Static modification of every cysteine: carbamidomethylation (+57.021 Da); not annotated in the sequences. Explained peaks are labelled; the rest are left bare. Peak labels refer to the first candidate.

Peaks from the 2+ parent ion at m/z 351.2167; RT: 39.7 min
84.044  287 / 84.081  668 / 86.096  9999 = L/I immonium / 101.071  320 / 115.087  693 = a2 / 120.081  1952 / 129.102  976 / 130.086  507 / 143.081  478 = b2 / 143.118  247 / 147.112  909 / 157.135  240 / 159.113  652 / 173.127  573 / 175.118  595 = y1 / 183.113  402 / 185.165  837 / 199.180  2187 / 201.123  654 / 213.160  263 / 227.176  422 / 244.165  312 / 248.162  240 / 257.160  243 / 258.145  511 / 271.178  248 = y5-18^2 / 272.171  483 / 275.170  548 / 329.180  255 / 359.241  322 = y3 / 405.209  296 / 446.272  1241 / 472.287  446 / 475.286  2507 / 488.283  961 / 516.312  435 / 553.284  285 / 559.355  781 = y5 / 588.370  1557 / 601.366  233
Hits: {"AAVTLAR": 0.20, "ALASALR": 0.20, "KGLGAQK": 0.20, "anything else": 0.40}
More than one peptide fits the precursor and some of the fragments.

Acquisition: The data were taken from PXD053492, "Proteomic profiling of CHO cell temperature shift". The sample under study is from Cricetulus griseus. The sample: strain: CHO-K1 (monoclonal antibody producing); material: cells; medium: SFM-II; treatment: 37 °C (no shift). Proteins were cut into peptides with trypsin. The fragmentation method was HCD, and the measurements were made on Orbitrap Eclipse.